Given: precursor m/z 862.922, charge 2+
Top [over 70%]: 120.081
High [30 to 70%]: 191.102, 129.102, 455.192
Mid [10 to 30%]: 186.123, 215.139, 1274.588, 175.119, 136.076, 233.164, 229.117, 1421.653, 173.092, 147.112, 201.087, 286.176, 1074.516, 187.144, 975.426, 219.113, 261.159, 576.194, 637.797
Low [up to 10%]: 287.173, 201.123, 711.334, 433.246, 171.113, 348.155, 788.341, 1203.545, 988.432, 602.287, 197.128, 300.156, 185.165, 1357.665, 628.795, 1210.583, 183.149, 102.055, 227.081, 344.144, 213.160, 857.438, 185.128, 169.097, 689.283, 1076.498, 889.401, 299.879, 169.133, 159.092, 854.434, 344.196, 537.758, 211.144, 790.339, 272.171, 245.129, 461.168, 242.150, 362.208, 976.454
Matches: {"GKTPTM(ox)DDLVEAFLTA": "95%"}
Mods: oxidation on M6 | Calculated mass: 1723.8339 Da | Share of listed intensity explained: 70% | Cleavages seen: 8 of 15 | Observed mass: 1723.829 Da | Peptide ends: one end was not made by the enzyme | Order not fixed by the main ion series: G1-K2, P4-L9, T15-A16
Ions assigned:
102.06  immonium E
120.08  immonium F
169.10  b2-NH3
173.09  y2-H2O
185.17  internal LV-CO
186.12  b2
187.14  internal LT-CO
191.10  y2
197.13  internal LT-H2O
201.09  internal EA
201.12  internal DL-CO
213.16  internal LV
215.14  internal LT
219.11  internal AF
229.12  internal DL
233.16  internal FL-CO
261.16  internal FL
286.18  y3-H2O
287.17  b3
300.16  internal TPT
344.14  internal DDL
344.20  internal FLT-H2O
348.16  internal EAF
362.21  internal FLT
433.25  y4-H2O
461.17  internal PTM(ox)D
537.76  b10^2+
576.19  internal PTM(ox)DD
602.29  b11^2+
628.80  b12-H2O^2+
637.80  b12^2+
689.28  internal PTM(ox)DDL
711.33  b13^2+
975.43  b9
1074.52  b10
1203.55  b11
1210.58  b12-CH4SO
1274.59  b12
1357.67  b13-CH4SO
1421.65  b13

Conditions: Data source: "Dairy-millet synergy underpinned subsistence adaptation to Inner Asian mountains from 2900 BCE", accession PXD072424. Sample conditions: organism: Homo sapiens; material: dental calculus; extract: EDTA demineralization, FASP tryptic digest. Enzyme used for proteolysis: trypsin. The mass spectrometer was Q Exactive HF.